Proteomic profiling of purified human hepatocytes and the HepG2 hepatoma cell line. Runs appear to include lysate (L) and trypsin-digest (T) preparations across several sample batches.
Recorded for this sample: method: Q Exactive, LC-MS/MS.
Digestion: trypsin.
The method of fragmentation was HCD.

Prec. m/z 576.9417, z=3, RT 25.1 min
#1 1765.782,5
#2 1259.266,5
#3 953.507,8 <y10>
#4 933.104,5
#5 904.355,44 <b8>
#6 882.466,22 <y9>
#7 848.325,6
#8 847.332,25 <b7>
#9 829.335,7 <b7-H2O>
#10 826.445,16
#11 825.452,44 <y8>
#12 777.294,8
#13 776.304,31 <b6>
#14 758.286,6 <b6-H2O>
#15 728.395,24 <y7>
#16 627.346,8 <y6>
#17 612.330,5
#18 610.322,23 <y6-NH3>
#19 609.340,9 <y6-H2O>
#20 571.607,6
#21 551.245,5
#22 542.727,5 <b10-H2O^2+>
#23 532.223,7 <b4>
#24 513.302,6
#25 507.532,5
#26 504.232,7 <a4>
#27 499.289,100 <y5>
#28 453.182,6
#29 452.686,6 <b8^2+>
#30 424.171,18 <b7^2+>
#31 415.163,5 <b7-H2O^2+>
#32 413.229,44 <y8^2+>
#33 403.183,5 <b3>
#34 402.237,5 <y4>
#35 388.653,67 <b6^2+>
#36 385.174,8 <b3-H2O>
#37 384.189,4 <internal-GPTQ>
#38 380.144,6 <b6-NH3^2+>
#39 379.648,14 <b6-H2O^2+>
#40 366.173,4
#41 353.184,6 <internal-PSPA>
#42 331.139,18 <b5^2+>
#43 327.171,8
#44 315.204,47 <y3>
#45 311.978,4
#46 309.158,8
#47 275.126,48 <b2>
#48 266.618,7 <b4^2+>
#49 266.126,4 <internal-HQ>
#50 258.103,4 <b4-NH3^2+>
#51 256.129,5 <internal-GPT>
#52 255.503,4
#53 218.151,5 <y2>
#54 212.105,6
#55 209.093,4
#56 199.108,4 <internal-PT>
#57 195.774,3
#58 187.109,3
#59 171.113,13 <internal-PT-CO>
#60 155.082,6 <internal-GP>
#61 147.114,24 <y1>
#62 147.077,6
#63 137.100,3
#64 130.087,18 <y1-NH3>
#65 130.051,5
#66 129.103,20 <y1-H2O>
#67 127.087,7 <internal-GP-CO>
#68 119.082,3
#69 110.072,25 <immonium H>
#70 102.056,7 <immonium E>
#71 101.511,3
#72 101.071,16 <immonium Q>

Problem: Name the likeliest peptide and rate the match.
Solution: HHQEEDAGPTQPSPAK
Conf.: 0.99
Alternative assignments: none found

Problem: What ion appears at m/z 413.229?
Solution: Assignment for m/z 413.229: y8^2+, i.e. the last 8 residues (PTQPSPAK), charge 2+.